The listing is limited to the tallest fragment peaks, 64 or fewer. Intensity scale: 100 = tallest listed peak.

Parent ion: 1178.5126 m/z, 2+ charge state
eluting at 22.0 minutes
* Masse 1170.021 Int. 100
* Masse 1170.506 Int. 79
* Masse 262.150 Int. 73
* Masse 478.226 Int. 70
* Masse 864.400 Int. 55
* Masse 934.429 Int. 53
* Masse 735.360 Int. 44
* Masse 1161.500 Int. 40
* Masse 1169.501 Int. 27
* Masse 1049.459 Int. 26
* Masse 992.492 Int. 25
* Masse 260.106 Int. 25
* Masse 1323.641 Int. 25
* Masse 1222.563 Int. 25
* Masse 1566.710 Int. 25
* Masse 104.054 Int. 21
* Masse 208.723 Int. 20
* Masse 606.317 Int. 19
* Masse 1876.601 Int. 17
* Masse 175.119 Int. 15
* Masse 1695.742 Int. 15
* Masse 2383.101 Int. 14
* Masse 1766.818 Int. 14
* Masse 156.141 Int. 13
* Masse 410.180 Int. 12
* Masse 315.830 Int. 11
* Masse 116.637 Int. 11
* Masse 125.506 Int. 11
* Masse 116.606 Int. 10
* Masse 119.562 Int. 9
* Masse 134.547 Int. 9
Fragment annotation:
  175.119 y1
  262.150 y2
  478.226 y4
  606.317 y5
  735.360 y6
  864.400 y7
  992.492 y8
  1323.641 y11
  1566.710 y13
  1695.742 y14
  1766.818 y15
  934.429 y16^2
  260.106 b2
  1169.501 prec-H2O^2
  1170.021 prec-NH3^2
  104.054 M immonium
ID: MQNDTAENETTEKEEKSESR - 99%
Modifications: none; Explained intensity: 66%; Neutral mass: 2355.011 Da; Stretches of unproven order: M1-Q2, N3-D4, N8-E9, T10-E12, S17-E18

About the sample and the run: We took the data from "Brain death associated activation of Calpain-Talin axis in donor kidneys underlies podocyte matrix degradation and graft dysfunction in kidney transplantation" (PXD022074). Biological source: Homo sapiens. Conditions of this sample: run type: fraction series; material: kidney cortex biopsy, pooled; fraction: gel slice 10. Proteins were proteolysed with trypsin. The instrument in this experiment was Q Exactive HF.